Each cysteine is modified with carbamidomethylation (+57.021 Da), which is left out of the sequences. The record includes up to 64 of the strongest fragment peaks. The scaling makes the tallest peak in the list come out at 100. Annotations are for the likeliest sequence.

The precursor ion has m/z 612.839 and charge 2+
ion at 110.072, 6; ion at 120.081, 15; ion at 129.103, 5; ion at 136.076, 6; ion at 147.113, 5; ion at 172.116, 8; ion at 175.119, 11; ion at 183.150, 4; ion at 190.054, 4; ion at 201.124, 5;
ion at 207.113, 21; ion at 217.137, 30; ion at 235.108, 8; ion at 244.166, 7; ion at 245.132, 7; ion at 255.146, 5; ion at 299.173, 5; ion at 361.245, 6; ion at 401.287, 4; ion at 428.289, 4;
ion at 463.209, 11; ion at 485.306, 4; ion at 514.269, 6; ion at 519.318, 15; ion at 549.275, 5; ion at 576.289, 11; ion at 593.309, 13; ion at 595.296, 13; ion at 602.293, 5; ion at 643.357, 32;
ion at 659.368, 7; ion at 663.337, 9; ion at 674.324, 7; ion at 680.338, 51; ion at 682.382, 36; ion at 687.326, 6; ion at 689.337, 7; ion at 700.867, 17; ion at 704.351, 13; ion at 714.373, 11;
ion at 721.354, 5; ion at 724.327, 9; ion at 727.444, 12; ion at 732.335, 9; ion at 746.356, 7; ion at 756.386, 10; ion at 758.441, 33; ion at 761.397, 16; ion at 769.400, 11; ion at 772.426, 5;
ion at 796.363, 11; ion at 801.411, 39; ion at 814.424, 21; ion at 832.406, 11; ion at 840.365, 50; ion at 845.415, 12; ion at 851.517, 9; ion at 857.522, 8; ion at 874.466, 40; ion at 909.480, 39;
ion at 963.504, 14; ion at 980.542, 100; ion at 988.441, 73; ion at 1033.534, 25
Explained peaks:
- y(1) +K, 147.113
- y(3) +TL, 361.245
- y(5) +SA, 519.318
- y(6) +Y, 682.382
- y(9) +ANL, 980.542
- b(2) +MI, 245.132
- y(1)-H2O, 129.103
- b(6)-NH3, 689.337
- a(2), 217.137
- internal IAN, 299.173
- imm Y, 136.076
Shortlist:
1. MIANLYSATLK, 99%
PTMs: none | Chemical formula: C55H93N13O16S | Share of listed intensity explained: 22% | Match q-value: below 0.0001 | Source protein: Acylglycerol lipase, putative (BN1205_106660, B6KR46) | Residues: 425-435 | Organism: Toxoplasma gondii | Observed mass: 1223.663 Da | Stretches of unproven order: M1-I2, A3-L5, S7-A8, T9-L10

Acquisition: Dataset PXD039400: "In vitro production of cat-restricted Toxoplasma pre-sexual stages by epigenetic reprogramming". The study covers Homo sapiens and Toxoplasma gondii RH. Conditions of this sample: strain: RH AP2XII-1 mAID / AP2XI-2 mAID; material: infected human foreskin fibroblast cells; genotype: AP2XII-1 and AP2XI-2 conditional double knockdown (auxin-inducible degron); treatment: indole-3-acetic acid (AP2 depletion); time: 48 h; medium: DMEM with 10% fetal bovine serum. Proteins were cut into peptides with trypsin. MS instrument: Q Exactive HF.